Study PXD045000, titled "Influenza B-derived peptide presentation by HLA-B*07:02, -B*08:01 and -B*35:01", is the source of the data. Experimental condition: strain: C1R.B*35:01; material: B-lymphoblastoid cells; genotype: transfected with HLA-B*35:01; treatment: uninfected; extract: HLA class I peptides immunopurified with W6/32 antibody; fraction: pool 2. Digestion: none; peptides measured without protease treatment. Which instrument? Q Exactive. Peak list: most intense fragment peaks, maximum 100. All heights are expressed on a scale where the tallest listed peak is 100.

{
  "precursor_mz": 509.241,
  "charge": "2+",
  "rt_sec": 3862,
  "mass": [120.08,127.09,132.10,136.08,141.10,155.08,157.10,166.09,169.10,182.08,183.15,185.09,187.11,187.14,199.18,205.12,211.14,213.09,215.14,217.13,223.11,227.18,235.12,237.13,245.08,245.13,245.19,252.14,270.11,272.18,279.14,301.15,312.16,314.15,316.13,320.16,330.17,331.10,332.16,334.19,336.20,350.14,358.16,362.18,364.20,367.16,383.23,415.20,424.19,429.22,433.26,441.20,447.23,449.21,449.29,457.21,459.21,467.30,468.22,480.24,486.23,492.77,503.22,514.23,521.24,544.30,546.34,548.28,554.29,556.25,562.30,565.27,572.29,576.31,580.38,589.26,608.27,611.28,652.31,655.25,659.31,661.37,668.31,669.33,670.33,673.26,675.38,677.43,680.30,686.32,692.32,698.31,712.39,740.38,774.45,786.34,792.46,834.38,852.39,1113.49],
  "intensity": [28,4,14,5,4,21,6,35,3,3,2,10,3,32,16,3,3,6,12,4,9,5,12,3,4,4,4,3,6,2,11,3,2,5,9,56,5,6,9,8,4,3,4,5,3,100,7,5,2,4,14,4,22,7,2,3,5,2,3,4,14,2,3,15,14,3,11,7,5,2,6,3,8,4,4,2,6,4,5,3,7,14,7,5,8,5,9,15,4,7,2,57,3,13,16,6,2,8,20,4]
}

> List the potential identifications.
SPFPGPDPGF (99%)

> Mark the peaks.
157.10 (a2+), 166.09 (y1+), 185.09 (b2+), 223.11 (y2+), 252.14 (int PGP), 270.11 (int GPD), 314.15 (b3-H2O+), 320.16 (y3+), 332.16 (b3+), 367.16 (int PGPD), 429.22 (b4+), 468.22 (b5-H2O+), 486.23 (b5+), 514.23 (y5-H2O+), 521.24 (int PGPDPG), 565.27 (b6-H2O+), 589.26 (y6+), 611.28 (int PFPGPD), 668.31 (y7-H2O+), 680.30 (b7-H2O+), 686.32 (y7+), 698.31 (b7+), 834.38 (b9-H2O+), 852.39 (b9+)